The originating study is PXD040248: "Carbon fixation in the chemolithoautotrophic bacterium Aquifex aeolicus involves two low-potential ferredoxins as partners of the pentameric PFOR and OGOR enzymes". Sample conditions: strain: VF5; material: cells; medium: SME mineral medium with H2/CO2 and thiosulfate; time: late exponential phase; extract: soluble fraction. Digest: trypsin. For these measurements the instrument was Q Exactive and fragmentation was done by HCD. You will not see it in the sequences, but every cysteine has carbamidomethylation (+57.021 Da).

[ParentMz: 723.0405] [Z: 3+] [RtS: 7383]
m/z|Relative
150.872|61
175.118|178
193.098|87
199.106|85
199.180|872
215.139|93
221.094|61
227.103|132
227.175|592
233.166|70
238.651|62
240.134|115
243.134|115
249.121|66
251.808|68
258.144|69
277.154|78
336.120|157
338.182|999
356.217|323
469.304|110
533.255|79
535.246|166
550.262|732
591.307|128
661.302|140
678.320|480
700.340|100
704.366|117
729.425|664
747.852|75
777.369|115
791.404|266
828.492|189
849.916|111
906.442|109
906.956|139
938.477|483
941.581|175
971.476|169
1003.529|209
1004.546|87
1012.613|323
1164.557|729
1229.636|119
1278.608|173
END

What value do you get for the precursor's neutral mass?
With 1.00728 as the proton mass, (m/z − 1.00728) × 3 = 2166.100 Da.

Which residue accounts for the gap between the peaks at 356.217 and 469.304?
The gap equals 113.087 and corresponds to leucine or isoleucine (L/I), which has a residue mass of 113.084.

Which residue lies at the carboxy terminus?
The residue is arginine (R).

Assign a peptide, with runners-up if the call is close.
LLELYEKNPEFIQPDYR - secure

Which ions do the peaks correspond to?
y2: 338.182
a2: 199.180
y4: 550.262
y9: 1164.557
b2: 227.175
y7: 938.477
y5: 678.320
b3: 356.217
y6: 791.404
y1: 175.118
y10: 1278.608
YEKN internal: 535.246
y5-NH3: 661.302
b15-NH3^2: 906.956
PE internal: 227.103
b10: 1229.636
LE internal: 243.134
EK-H2O internal: 240.134
y13^2: 849.916
b4: 469.304
y14^2: 906.442
LE-CO internal: 215.139
PE-CO internal: 199.106
LY internal: 277.154
EK internal: 258.144

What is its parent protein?
Methionine--tRNA ligase (metG, O67298), residues 173 to 189.